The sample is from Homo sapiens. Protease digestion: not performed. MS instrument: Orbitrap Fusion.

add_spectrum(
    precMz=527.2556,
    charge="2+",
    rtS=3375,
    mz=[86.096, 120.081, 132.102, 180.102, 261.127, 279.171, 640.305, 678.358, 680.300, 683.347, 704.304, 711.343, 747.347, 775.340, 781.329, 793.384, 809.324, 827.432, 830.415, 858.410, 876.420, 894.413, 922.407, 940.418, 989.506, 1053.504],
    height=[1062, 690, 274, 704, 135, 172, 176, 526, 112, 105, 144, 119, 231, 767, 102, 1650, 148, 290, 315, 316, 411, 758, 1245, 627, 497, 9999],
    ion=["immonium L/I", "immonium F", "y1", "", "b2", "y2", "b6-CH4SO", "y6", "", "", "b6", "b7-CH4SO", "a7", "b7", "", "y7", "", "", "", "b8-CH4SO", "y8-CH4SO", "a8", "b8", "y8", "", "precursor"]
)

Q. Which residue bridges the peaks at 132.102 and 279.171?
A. The step is 147.069; phenylalanine (F) has residue mass 147.068 and matches it.

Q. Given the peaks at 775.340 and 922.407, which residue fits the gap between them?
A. Observed 147.067, residue mass 147.068, matched to phenylalanine (F).

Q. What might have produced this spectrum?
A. LM(ox)DGRDAFL, 0.99

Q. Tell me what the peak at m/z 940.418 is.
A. m/z 940.418: y8, the last 8 residues (MDGRDAFL), charge 1+.

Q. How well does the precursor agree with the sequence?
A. From the calculated m/z, 527.2553, an error of +0.5 ppm follows.

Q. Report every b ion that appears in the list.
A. b2, b6, b7 and b8.